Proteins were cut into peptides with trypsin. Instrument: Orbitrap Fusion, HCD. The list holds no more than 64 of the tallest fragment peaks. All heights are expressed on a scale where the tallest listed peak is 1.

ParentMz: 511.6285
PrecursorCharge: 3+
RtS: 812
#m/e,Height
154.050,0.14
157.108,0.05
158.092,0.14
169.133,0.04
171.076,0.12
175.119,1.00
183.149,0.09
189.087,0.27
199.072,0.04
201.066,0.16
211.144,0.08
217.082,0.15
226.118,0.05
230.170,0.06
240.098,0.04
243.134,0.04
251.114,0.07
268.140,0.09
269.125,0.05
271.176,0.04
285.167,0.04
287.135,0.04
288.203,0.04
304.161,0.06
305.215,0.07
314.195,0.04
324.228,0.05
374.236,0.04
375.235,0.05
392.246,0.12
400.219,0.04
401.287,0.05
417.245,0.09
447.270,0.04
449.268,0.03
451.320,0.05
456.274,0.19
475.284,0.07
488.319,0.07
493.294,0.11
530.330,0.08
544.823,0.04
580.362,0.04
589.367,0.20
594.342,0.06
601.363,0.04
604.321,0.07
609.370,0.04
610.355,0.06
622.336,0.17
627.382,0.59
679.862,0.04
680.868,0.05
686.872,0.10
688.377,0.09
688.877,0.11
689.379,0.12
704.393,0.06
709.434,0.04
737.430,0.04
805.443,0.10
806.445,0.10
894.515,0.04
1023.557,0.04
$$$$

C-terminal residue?
R, that is, arginine.

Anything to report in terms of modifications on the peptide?
Reportable modification: yes; a TMTpro tag on the N-terminus.

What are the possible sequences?
(tmtpro)-STEQRPLLER
Confidence: 99%

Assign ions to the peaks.
175.119  y1
304.161  y2
417.245  y3
530.330  y4
627.382  y5
314.195  y5^2+
456.274  y7^2+
392.246  b1
493.294  b2
622.336  b3
157.108  y1-H2O
158.092  y1-NH3
287.135  y2-NH3
400.219  y3-NH3
609.370  y5-H2O
610.355  y5-NH3
894.515  y7-NH3
447.270  y7-H2O^2+
1023.557  y8-NH3
475.284  b2-H2O
604.321  b3-H2O
594.342  a3
183.149  internal PL-CO
211.144  internal PL
243.134  internal LE
285.167  internal QR
324.228  internal PLL
305.215  whole tag

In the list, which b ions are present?
b1, b2 and b3.

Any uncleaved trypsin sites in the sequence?
No site was missed.

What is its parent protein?
Regulating synaptic membrane exocytosis protein 2 (Rims2, Q9JIS1), residues 1050 to 1059.